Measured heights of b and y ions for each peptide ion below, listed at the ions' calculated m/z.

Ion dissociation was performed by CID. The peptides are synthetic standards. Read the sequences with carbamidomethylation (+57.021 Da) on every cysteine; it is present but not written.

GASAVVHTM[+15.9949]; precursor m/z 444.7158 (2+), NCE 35
BEGIN PEAKS
129.066 <3> "b2"
166.053 <33> "y1"
216.098 <6> "b3"
252.118 <5> "y4++"
267.101 <14> "y2"
287.135 <12> "b4"
301.652 <2> "y5++"
337.171 <3> "y6++"
362.193 <26> "b8++"
380.687 <71> "y7++"
386.203 <60> "b5"
404.160 <51> "y3"
416.205 <12> "y8++"
485.272 <27> "b6"
503.228 <100> "y4"
602.297 <50> "y5"
622.331 <15> "b7"
673.334 <14> "y6"
723.378 <33> "b8"
760.366 <19> "y7"
END PEAKS

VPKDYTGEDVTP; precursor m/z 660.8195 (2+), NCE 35
BEGIN PEAKS
197.128 <1> "b2"
217.118 <10> "y2"
316.187 <3> "y3"
325.223 <1> "b3"
381.195 <1> "b7++"
431.214 <1> "y4"
440.250 <2> "b4"
445.716 <1> "b8++"
503.230 <6> "b9++"
552.764 <12> "b10++"
560.256 <1> "y5"
562.759 <1> "y10++"
603.288 <100> "b11++"
603.314 <100> "b5"
611.285 <8> "y11++"
617.278 <1> "y6"
704.361 <6> "b6"
718.325 <1> "y7"
761.383 <1> "b7"
881.389 <2> "y8"
890.425 <10> "b8"
996.416 <1> "y9"
1005.452 <10> "b9"
1104.521 <44> "b10"
1124.511 <1> "y10"
1205.568 <66> "b11"
1221.563 <1> "y11"
END PEAKS

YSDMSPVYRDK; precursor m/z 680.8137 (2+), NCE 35
BEGIN PEAKS
251.103 <3> "b2"
262.140 <1> "y2"
366.130 <20> "b3"
389.216 <10> "y6++"
418.241 <8> "y3"
432.732 <5> "y7++"
497.170 <2> "b4"
498.253 <25> "y8++"
550.247 <1> "b9++"
555.766 <26> "y9++"
581.304 <15> "y4"
584.202 <8> "b5"
599.282 <23> "y10++"
607.761 <1> "b10++"
680.373 <1> "y5"
681.255 <1> "b6"
777.425 <100> "y6"
780.323 <3> "b7"
864.457 <48> "y7"
943.387 <1> "b8"
995.498 <15> "y8"
1099.488 <3> "b9"
1110.525 <9> "y9"
1197.557 <3> "y10"
1214.515 <9> "b10"
END PEAKS

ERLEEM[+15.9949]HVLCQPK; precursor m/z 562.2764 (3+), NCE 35
BEGIN PEAKS
200.121 <1> "b3++"
244.166 <7> "y2"
266.631 <1> "y4++"
286.151 <1> "b2"
323.173 <1> "y5++"
329.164 <1> "b5++"
372.224 <2> "y3"
372.707 <2> "y6++"
399.235 <1> "b3"
441.237 <12> "y7++"
471.211 <48> "b7++"
514.754 <26> "y8++"
520.745 <47> "b8++"
528.278 <8> "b4"
532.255 <20> "y4"
577.287 <8> "b9++"
579.276 <4> "y9++"
643.797 <3> "y10++"
645.339 <100> "y5"
657.302 <42> "b10++"
657.320 <42> "b5"
700.339 <4> "y11++"
721.332 <19> "b11++"
744.407 <38> "y6"
769.858 <2> "b12++"
804.356 <16> "b6"
881.466 <5> "y7"
941.415 <9> "b7"
1028.502 <1> "y8"
1040.483 <1> "b8"
1153.567 <1> "b9"
1157.544 <1> "y9"
END PEAKS